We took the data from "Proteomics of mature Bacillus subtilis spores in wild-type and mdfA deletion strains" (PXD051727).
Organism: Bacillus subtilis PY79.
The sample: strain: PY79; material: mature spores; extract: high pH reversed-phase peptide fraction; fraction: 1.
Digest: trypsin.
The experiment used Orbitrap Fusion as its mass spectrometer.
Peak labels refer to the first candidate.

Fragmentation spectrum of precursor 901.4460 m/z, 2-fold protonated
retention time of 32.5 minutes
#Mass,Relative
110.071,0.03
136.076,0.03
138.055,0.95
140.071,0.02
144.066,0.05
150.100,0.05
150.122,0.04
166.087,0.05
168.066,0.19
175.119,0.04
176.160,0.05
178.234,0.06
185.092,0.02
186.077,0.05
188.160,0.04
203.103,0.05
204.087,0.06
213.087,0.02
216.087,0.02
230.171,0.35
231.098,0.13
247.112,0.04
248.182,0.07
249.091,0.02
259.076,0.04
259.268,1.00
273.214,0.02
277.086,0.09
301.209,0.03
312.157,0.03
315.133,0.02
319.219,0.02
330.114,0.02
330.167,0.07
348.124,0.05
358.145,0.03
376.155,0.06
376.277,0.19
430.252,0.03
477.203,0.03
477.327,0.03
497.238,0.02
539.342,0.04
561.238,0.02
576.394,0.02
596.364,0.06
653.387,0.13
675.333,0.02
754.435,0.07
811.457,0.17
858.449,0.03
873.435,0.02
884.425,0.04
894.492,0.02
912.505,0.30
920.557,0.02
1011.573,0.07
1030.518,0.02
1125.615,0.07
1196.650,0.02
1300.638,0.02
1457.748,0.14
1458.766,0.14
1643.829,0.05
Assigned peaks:
376.277: y1 +K[+229.1629]
539.342: y2 +Y
596.364: y3 +G
653.387: y4 +G
754.435: y5 +T
811.457: y6 +G
912.505: y7 +T
1011.573: y8 +V
1125.615: y9 +N
1196.650: y10 +A
231.098: b2 +TE
330.167: b3 +V
477.203: b4 +M[+15.9949]
894.492: y7-H2O
213.087: b2-H2O
312.157: b3-H2O
203.103: a2
315.133: internal EAN
330.114: internal M[+15.9949]EA-H2O
348.124: internal M[+15.9949]EA
358.145: internal EVM[+15.9949]-H2O
376.155: internal EVM[+15.9949]
136.076: immonium Y
230.171: tag ion
Potential peptides: {"TEVM[+15.9949]EANVTGTGGYK[+229.1629]": "99%"}
Chemical formula: C73[13C]4H125N18[15N]O28S | Precursor error: +0.4 ppm | Share of listed intensity explained: 36% | Species: Bacillus subtilis